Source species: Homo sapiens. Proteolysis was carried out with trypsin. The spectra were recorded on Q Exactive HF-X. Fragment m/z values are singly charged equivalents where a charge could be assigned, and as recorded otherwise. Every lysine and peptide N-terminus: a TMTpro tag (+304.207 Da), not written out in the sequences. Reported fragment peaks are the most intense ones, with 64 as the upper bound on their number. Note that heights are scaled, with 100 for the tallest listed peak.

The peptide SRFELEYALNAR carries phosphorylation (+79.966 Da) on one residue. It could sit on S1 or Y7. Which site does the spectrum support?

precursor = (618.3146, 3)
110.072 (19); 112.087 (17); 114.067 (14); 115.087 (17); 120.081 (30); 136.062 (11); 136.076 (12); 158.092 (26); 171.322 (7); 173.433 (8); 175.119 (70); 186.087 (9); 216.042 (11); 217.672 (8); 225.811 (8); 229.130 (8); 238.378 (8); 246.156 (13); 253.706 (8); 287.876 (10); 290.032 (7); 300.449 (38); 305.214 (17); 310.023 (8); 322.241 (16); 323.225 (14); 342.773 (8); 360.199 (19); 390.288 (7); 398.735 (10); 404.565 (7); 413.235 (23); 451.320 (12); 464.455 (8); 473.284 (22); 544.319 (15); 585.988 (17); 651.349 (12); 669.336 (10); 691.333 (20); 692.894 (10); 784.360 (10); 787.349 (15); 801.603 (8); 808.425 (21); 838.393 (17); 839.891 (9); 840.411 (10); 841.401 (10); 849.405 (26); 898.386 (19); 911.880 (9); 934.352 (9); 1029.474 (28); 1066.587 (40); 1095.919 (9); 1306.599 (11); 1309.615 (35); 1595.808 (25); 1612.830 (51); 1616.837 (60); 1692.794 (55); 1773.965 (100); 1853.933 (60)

Y7 bears the modification, and the peptide is SRFELEY[Phospho]ALNAR. y6 at 787.349, y8 at 1029.474 and b6 at 1066.587 will fit Y7 but will not fit S1.

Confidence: 99%
Identified fragments: y1 (175.119); y2 (246.156); y3 (360.199); y4 (473.284); y5 (544.319); y6 (787.349); y8 (1029.474); b6 (1066.587); b7 (1309.615); y1-NH3 (158.092); y2-NH3 (229.130); y7-H2O (898.386); imm. R-NH3 (112.087); imm. F (120.081); imm. Y (136.076); imm. Y(ph) (216.042); tag ion (305.214)